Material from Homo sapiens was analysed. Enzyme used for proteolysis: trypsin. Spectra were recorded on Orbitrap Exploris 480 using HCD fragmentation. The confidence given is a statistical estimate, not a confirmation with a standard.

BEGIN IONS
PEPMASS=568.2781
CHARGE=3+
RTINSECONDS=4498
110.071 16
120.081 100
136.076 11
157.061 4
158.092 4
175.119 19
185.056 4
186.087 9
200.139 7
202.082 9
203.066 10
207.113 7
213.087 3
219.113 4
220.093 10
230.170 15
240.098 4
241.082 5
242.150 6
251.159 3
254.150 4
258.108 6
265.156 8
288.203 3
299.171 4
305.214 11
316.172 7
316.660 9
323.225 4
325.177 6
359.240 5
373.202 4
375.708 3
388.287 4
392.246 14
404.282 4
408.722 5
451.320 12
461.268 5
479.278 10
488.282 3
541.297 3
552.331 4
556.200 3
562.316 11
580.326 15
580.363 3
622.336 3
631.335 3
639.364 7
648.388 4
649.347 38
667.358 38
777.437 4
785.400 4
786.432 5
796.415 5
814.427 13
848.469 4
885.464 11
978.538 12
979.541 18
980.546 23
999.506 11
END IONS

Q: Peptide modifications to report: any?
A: Yes, modified as follows: a TMTpro tag on the N-terminus.

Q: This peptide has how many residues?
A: Number of residues: 13.

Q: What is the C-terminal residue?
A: N = asparagine.

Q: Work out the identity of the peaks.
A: 120.081 imm F, 667.358 b4, 649.347 b4-H2O, 580.326 b3, 392.246 b1, 814.427 b5, 885.464 b6, 562.316 b3-H2O, 305.214 intact tag, 999.506 b7, 479.278 b2, 220.093 y2, 203.066 y2-NH3, 186.087 int AN, 202.082 y2-H2O, 639.364 a4, 258.108 int QE, 242.150 int IQ, 786.432 a5, 461.268 b2-H2O, 796.415 b5-H2O, 240.098 int QE-H2O, 552.331 a3, 219.113 int FA, 158.092 int AN-CO, 299.171 int ANI

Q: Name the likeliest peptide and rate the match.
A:
1) (tmtpro)-SSTSFANIQENSN - near certain

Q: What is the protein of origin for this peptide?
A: Osteopetrosis-associated transmembrane protein 1 (OSTM1, Q86WC4), residues 322 to 334.

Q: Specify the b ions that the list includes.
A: b1, b2, b3, b4, b5, b6 and b7.